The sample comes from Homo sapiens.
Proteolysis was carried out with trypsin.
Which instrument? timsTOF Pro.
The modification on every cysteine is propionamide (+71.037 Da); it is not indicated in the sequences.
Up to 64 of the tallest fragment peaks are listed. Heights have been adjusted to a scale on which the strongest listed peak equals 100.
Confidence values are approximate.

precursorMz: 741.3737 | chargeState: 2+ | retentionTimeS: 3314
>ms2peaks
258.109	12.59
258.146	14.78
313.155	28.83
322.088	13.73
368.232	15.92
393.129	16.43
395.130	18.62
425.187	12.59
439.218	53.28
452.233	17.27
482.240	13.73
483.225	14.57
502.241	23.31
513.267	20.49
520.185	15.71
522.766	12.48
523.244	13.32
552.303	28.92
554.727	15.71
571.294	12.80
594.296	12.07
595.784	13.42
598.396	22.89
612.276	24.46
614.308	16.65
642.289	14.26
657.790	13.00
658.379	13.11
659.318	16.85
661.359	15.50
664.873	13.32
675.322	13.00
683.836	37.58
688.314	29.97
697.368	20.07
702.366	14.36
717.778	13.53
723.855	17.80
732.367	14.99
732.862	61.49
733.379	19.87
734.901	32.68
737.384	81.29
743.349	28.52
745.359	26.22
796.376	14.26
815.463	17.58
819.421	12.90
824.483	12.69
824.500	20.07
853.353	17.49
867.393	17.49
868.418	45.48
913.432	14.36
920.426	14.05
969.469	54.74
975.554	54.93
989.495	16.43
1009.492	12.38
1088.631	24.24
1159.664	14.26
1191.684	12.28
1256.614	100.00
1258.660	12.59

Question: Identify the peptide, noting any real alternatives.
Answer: PQSSLTMGQLYEK (99%)

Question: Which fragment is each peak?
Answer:
258.15 → y2-H2O
313.16 → b3
439.22 → y3
513.27 → b5
552.30 → y4
614.31 → b6
683.84 → y12-H2O 2+
732.37 → precursor-H2O 2+
732.86 → precursor-NH3 2+
737.38 → y6
745.36 → b7
868.42 → y7
969.47 → y8
1256.61 → y11

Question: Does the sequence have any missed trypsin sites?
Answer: None were missed.

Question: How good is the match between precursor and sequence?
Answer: The calculated m/z comes out at 741.3689, for an error of +6.5 ppm.

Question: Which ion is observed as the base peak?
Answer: The peak at m/z 1256.614 is the ion y11, which here means the last 11 residues (SSLTMGQLYEK), charge 1+.

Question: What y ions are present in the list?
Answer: y3, y4, y6, y7, y8 and y11.